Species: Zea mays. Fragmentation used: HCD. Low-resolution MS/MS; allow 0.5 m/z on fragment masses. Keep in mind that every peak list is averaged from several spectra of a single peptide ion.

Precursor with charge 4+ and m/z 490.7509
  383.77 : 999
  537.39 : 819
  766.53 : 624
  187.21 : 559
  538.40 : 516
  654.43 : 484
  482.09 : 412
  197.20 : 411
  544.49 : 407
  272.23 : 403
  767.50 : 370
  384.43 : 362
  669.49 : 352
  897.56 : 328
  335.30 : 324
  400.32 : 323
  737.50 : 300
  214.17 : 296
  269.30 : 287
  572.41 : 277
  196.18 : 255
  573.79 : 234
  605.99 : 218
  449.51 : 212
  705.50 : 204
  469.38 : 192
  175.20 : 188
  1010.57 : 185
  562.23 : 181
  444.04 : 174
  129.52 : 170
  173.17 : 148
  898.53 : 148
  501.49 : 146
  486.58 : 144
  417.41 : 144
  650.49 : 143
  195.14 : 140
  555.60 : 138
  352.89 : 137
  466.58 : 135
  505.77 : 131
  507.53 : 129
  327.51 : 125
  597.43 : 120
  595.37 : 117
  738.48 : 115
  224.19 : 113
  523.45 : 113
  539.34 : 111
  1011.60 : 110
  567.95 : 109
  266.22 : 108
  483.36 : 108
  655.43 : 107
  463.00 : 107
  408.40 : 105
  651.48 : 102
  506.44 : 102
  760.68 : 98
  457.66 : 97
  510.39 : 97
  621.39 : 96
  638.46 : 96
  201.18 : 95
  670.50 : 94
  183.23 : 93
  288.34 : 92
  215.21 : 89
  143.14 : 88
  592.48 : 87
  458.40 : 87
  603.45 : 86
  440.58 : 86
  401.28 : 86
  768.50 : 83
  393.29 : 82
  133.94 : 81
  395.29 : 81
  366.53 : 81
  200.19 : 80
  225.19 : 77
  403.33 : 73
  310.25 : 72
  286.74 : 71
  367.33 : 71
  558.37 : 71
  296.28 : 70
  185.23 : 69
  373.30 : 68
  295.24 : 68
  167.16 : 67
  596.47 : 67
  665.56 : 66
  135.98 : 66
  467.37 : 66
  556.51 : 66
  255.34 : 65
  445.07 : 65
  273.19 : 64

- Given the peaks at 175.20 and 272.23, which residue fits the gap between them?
  Measured gap 97.03 versus residue mass 97.05: a match to proline (P).

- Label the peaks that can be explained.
  y1 at 175.20, y2 at 272.23, y3 at 400.32, y4 at 537.39, y5 at 650.49, y6 at 737.50, y7 at 897.56, y8 at 1010.57, y8²⁺ at 505.77, y9²⁺ at 555.60, y10²⁺ at 605.99, y13²⁺ at 760.68, y11-H2O²⁺ at 665.56, b2-H2O at 224.19, b3-H2O at 295.24, b3-NH3 at 296.28, b6-H2O at 595.37, b8-H2O²⁺ at 417.41, y3+i at 401.28, y6+i at 738.48, y7+i at 898.53, y8+i at 1011.60

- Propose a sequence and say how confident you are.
  QLAQDGHTVIC(+57.02)SIHQPR
P(correct): 99%

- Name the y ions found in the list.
  y1, y2, y3, y4, y5, y6, y7, y8, y9, y10 and y13.